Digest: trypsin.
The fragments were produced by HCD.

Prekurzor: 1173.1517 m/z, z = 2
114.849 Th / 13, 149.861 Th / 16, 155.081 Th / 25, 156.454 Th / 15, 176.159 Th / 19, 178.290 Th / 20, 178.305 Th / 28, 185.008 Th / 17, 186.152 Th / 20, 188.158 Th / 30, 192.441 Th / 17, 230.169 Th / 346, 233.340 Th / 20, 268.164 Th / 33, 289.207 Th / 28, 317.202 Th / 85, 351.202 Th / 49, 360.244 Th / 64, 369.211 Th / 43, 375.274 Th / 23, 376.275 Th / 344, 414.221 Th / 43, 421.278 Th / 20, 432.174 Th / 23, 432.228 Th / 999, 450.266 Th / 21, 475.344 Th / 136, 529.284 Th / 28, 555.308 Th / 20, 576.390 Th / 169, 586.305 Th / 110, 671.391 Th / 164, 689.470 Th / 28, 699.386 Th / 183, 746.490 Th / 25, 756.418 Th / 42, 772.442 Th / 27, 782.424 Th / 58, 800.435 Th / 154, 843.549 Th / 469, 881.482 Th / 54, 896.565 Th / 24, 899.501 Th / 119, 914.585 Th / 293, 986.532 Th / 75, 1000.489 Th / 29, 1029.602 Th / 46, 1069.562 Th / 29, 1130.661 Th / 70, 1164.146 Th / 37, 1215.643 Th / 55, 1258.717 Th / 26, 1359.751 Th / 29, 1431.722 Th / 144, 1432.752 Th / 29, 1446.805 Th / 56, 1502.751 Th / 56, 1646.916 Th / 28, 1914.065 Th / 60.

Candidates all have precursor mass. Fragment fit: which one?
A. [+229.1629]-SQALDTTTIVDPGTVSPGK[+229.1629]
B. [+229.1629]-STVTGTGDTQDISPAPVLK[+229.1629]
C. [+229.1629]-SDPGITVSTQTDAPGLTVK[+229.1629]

C = [+229.1629]-SDPGITVSTQTDAPGLTVK[+229.1629]. Count of matched b and y ions: 2 for A, 2 for B and 23 for C.

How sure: 0.99
Peak assignments:
155.081 int PG
230.169 tag ion
268.164 int PGI
289.207 a1+
317.202 b1+
369.211 int PGIT
376.275 y1+
414.221 b2-H2O+
432.228 b2+
475.344 y2+
529.284 b3+
576.390 y3+
586.305 b4+
671.391 a5+
689.470 y4+
699.386 b5+
746.490 y5+
772.442 a6+
782.424 b6-H2O+
800.435 b6+
843.549 y6+
899.501 b7+
914.585 y7+
986.532 b8+
1069.562 b9-H2O+
1130.661 y9+
1164.146 precursor-H2O++
1215.643 b10+
1258.717 y10+
1431.722 b12+
1446.805 y12+
1502.751 b13+
1646.916 y14+
1914.065 y17+